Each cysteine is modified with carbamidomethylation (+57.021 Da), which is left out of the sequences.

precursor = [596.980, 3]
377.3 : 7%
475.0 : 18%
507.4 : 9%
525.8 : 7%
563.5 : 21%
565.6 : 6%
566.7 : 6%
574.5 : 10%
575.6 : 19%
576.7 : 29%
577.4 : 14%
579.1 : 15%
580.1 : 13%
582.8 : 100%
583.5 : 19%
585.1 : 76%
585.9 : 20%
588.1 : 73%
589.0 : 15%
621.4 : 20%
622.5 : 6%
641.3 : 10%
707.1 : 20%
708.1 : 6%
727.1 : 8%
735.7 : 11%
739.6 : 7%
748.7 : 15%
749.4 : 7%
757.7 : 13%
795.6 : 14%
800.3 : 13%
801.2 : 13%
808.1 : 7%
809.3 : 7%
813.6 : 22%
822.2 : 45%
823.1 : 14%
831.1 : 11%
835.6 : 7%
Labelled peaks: y3 at 377.3 | y5 at 621.4 | y9^2+ at 525.8 | y14^2+ at 795.6 | b6 at 739.6 | b10^2+ at 585.1 | b12^2+ at 707.1 | b13^2+ at 757.7 | b14^2+ at 822.2 | y5 isotope at 622.5
Peptide: [Carbamyl]-RPVITERSADLMTEK (80%); none of these (20%)
Observed mass: 1787.918 Da

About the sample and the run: The sample analysed here came from Bacillus subtilis subsp. subtilis str. 168. Sample details: strain: 168 trp+; material: cells; extract: Lys-C digest; method: LTQ Orbitrap Elite, CID. Peptides were fragmented with CID. Fragment tolerance: 0.5 m/z.